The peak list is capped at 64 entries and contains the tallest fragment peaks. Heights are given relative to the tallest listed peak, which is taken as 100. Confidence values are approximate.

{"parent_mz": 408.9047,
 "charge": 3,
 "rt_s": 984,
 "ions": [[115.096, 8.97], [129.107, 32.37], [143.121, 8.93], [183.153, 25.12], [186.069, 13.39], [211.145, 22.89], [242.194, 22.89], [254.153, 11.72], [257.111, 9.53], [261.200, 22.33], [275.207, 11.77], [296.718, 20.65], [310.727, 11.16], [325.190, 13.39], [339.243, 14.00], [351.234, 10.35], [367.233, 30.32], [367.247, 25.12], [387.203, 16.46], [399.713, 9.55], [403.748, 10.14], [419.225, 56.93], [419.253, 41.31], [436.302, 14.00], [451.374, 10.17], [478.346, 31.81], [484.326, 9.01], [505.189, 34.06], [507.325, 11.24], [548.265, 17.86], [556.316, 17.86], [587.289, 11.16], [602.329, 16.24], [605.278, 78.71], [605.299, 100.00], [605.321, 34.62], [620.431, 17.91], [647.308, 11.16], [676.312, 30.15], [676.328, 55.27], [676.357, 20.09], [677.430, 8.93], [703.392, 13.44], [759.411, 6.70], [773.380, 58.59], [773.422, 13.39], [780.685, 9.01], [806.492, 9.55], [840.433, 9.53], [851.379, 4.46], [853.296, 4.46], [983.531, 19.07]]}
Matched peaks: 419.225 [y4] | 548.265 [y5 +E] | 605.299 [y6 +G] | 676.328 [y7 +A] | 773.380 [y8 +P] | 387.203 [y8²⁺] | 983.531 [y10 +PL] | 556.316 [y11²⁺ +K] | 242.194 [b2 +IK] | 339.243 [b3 +P] | 620.431 [b6 +LPA] | 677.430 [b7 +G] | 806.492 [b8 +E] | 403.748 [b8²⁺] | 129.107 [y1-H2O] | 587.289 [y6-H2O] | 436.302 [internal KPLP]
Peptide: IKPLPAGEANSK
Assignment confidence: 99%
Alternative assignments: none
Molecular formula: C54H93N15O17 | Error: +4.0 ppm | Backbone bonds with an ion: 8 of 11

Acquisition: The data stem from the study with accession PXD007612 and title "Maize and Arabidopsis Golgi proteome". Species listed for the study: Arabidopsis thaliana and Zea mays. Digestion was done with trypsin. For these measurements the instrument was TripleTOF 5600.